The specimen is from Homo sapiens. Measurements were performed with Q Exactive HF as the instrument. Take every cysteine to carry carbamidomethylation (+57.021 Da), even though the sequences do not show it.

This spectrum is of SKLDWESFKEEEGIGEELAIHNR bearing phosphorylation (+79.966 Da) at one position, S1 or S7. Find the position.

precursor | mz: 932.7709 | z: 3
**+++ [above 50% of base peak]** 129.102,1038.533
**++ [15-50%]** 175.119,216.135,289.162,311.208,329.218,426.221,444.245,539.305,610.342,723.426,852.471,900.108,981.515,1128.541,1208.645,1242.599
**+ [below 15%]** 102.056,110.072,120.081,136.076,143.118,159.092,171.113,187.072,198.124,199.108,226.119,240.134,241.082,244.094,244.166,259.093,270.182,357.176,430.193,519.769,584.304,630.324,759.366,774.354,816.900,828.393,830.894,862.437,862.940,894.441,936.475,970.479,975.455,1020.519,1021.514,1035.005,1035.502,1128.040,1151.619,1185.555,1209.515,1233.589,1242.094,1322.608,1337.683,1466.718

S7 bears the modification, and the peptide is SKLDWES(+79.97)FKEEEGIGEELAIHNR. S7 fits b2 at 216.135, b3 at 329.218 and b4 at 444.245; the alternative, S1, fails to.

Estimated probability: 0.99
Fragment ions: imm E 102.056, imm H 110.072, imm F 120.081, GI-CO internal 143.118, imm W 159.092, GI internal 171.113, y1 175.119, EG internal 187.072, b2-H2O 198.124, b2-NH3 199.108, b2 216.135, EE-H2O internal 241.082, EE internal 259.093, y2 289.162, b3-H2O 311.208, b3 329.218, EGIG internal 357.176, y3 426.221, b4 444.245, y9^2+ 519.769, y4 539.305, y5 610.342, b5 630.324, y6 723.426, b6 759.366, b13-H3PO4^2+ 774.354, b7-H3PO4 828.393, b14-H3PO4^2+ 830.894, y7 852.471, y15^2+ 862.437, y15^2+ M+1 862.940, precursor-H3PO4^3+ 900.108, y17-H3PO4^2+ 970.479, b8-H3PO4 975.455, y8 981.515, y9-H2O 1020.519, y9-NH3 1021.514, y18-H3PO4^2+ 1035.005, y18-H3PO4^2+ M+1 1035.502, y9 1038.533, y19-H3PO4^2+ 1128.040, y19-H3PO4^2+ M+1 1128.541, y10 1151.619, y20-H3PO4^2+ 1185.555, y11 1208.645, y21-H3PO4^2+ 1242.094, y21-H3PO4^2+ M+1 1242.599, y12 1337.683, y13 1466.718